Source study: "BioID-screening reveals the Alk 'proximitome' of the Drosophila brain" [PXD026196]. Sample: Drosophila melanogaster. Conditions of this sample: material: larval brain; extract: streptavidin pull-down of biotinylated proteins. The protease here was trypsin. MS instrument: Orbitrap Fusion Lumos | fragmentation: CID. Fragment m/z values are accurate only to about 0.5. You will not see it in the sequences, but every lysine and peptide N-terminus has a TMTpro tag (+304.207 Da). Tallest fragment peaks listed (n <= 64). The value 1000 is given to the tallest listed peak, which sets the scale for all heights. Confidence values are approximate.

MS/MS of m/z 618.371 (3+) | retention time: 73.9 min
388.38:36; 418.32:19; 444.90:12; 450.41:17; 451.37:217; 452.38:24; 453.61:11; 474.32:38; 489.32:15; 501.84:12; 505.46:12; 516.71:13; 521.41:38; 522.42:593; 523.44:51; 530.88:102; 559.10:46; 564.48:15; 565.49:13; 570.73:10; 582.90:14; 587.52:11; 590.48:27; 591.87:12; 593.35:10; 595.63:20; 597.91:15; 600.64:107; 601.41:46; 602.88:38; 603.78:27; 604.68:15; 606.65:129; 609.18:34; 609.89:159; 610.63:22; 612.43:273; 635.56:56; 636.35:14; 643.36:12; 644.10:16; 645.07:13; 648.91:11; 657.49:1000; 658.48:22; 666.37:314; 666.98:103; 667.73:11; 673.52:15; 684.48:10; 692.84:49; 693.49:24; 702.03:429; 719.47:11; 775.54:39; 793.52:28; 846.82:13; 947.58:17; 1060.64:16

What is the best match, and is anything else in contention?
SDLVNNLGTIAK
Match probability: 99%

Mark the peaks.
{"y1+": 451.37, "y1+ M+1": 452.38, "b6++": 474.32, "y2+": 522.42, "y2+ M+1": 523.44, "b7++": 530.88, "b9++": 609.89, "p-H2O+++": 612.43, "y3+": 635.56, "b10-H2O++": 657.49, "b10++": 666.37, "b11++": 702.03, "y5-H2O+": 775.54, "y5+": 793.52}

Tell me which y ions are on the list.
y1, y2, y3 and y5.